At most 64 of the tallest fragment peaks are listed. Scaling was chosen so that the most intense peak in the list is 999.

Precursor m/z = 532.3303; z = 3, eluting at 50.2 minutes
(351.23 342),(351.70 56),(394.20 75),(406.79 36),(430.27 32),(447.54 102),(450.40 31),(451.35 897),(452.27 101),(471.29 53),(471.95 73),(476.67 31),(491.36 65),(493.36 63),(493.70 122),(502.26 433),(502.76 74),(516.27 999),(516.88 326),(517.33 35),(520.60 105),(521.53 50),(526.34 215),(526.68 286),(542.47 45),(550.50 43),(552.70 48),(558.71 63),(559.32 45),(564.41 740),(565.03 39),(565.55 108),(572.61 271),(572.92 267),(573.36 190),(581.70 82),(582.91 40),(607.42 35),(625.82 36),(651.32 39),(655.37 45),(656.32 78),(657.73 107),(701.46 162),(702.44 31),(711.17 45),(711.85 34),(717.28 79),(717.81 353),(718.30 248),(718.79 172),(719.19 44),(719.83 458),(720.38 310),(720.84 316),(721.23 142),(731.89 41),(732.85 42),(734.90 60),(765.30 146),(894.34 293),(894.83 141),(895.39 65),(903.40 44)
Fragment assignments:
451.35: y1
564.41: y2
701.46: y3
351.23: y3^2
572.61: y7^2
765.30: b4
894.34: b5
516.27: b6^2 or y6^2
526.68: parent-18^3
702.44: y3 M+1
Candidate sequences:
#1 (tmtpro)-FLSIEHLK(tmtpro) (99%)
Error: -3.1 ppm | Share of listed intensity explained: 41% | Organism: Homo sapiens | Termini: one end was not made by the enzyme | Order not fixed by the main ion series: L2-I4

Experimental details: Sample source (organism): Homo sapiens. Conditions of this sample: material: cultured cells; mixed conditions: mesothelioma patient-derived cell lines 7T, 8T, 13T and healthy primary control cells. Proteins were proteolysed with trypsin. Note that the data were acquired on Orbitrap Fusion Lumos with CID fragmentation. Expect fragment mass errors of up to 0.5 m/z.